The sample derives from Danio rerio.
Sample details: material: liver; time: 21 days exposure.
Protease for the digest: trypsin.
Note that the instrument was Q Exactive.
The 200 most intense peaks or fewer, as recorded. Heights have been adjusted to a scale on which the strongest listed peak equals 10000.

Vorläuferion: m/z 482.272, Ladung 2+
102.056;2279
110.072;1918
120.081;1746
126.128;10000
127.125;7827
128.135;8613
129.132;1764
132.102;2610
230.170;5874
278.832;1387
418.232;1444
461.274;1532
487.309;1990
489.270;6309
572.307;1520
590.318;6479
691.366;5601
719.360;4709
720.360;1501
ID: [+229.1629]-MGATELL, probability 99%
Modifications: a TMT 6/10/11-plex tag on the N-terminus
Calculated monoisotopic mass: 962.5310 Da
Matched intensity: 91%
Cleavages seen: 5 of 6
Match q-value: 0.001
Measured neutral mass: 962.529 Da
Peptide ends: one end was not made by the enzyme
Peak labels: 132.102 y1, 418.232 b2, 489.270 b3, 590.318 b4, 719.360 b5, 572.307 b4-H2O, 461.274 a3, 691.366 a5, 102.056 imm. E, 230.170 intact tag, 126.128 tag reporter, 127.125 tag reporter, 128.135 tag reporter, 129.132 tag reporter, 720.360 b5 iso1